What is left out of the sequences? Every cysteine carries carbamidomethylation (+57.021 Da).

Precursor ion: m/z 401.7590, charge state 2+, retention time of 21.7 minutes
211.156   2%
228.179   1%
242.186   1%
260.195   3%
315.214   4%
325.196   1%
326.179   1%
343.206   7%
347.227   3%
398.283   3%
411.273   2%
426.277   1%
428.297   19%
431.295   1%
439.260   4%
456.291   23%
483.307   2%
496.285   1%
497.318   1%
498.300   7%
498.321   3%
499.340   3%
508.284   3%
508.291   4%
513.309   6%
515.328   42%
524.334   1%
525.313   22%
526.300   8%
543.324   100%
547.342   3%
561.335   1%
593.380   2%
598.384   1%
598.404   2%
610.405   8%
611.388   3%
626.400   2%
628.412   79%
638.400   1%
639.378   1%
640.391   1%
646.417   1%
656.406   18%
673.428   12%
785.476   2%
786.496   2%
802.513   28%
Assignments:
* 260.195 = y(2)
* 347.227 = y(3)
* 547.342 = y(5)
* 343.206 = b(3)
* 456.291 = b(4)
* 543.324 = b(5)
* 656.406 = b(6)
* 242.186 = y(2)-H2O
* 325.196 = b(3)-H2O
* 326.179 = b(3)-NH3
* 439.260 = b(4)-NH3
* 525.313 = b(5)-H2O
* 526.300 = b(5)-NH3
* 638.400 = b(6)-H2O
* 639.378 = b(6)-NH3
* 228.179 = a(2)
* 315.214 = a(3)
* 428.297 = a(4)
* 515.328 = a(5)
* 628.412 = a(6)
* 802.513 = p
Top candidate: RVSLSIK
Est. probability: 0.99
Modifications: none
Formula: C35H67N11O10
Bonds covered: 5 of 6
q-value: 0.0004
Order not fixed by the main ion series: R1-V2

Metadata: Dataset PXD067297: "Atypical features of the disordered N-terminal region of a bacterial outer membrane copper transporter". The analysed material came from Caulobacter vibrioides NA1000. Experimental condition: strain: NA1000; medium: PYE. Digestion of the proteins employed trypsin. The peptides were measured on timsTOF Pro.